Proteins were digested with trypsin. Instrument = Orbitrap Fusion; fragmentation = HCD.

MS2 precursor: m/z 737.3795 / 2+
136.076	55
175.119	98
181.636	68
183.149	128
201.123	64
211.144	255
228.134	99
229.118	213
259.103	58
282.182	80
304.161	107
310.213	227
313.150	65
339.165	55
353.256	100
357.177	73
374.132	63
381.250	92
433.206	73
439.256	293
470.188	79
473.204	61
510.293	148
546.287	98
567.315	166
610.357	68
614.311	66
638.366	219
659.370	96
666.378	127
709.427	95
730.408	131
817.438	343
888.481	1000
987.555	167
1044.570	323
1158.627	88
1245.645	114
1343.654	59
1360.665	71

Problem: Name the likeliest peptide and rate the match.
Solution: IDSNGVASALLEER - 0.99

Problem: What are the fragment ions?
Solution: 175.12 is y(1) +R | 304.16 is y(2) +E | 433.21 is y(3) +E | 546.29 is y(4) +L | 659.37 is y(5) +L | 730.41 is y(6) +A | 817.44 is y(7) +S | 888.48 is y(8) +A | 987.56 is y(9) +V | 1044.57 is y(10) +G | 1158.63 is y(11) +N | 1245.65 is y(12) +S | 1360.67 is y(13) +D | 229.12 is b(2) +ID | 614.31 is y(12)-H2O++ | 1343.65 is y(13)-NH3 | 470.19 is b(5)-NH3 | 201.12 is a(2) | 228.13 is GVA internal | 259.10 is SNG internal | 374.13 is DSNG internal

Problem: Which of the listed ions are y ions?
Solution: y1, y2, y3, y4, y5, y6, y7, y8, y9, y10, y11, y12 and y13.

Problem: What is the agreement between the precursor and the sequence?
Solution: Calculated m/z 737.3808 implies an error of -1.8 ppm.